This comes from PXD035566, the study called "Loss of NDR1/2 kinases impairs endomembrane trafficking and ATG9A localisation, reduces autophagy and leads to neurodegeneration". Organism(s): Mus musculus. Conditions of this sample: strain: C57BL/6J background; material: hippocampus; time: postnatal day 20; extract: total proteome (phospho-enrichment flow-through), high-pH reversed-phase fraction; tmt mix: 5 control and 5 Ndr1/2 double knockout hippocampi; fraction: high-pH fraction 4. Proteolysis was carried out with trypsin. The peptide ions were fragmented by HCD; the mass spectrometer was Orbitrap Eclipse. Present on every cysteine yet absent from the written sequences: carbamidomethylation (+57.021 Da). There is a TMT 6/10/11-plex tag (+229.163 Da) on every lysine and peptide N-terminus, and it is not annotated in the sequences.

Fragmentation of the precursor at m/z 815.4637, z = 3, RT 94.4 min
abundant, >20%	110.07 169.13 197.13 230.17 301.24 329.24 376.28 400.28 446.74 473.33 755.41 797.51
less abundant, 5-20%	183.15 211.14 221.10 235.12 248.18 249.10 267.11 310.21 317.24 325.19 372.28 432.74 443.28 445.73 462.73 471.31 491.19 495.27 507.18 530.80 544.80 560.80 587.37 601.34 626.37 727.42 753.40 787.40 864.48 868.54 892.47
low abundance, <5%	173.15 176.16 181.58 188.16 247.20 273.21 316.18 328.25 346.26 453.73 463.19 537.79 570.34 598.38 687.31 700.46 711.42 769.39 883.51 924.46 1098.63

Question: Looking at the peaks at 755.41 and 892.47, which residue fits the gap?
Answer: A gap of 137.06 fits histidine (H), residue mass 137.06.

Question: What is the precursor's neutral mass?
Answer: The calculation (m/z − 1.00728) × 3 returns 2443.369 Da.

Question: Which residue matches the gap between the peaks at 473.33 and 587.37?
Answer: Observed difference: 114.04. Matching residue: asparagine (N). Residue mass: 114.04.

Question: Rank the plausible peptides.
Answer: VAPEEHPMLLTEAPLNPK - 90%

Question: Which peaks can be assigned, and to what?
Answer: 473.33 y2 | 230.17 cleaved tag | 400.28 b2 | 301.24 a1 | 110.07 imm H | 329.24 b1 | 755.41 b5 | 376.28 y1 | 797.51 y5 | 446.74 b6 2+ | 587.37 y3 | 626.37 b4 | 892.47 b6 | 372.28 a2 | 183.15 int. PL-CO | 325.19 int. PLN | 235.12 int. HP | 267.11 int. EH | 864.48 a6 | 495.27 b7 2+ | 868.54 y6 | 727.42 a5 | 249.10 int. EH-H2O | 211.14 int. PL | 700.46 y4 | 570.34 y3-NH3 | 598.38 a4 | 1098.63 y8

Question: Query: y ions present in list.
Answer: y1, y2, y3, y4, y5, y6 and y8.

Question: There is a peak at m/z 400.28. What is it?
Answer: m/z 400.28: b2, the first 2 residues (VA), charge 1+.

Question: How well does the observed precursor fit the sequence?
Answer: Compared with the calculated m/z (815.4590), the error amounts to +5.8 ppm.

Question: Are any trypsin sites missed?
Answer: None were missed.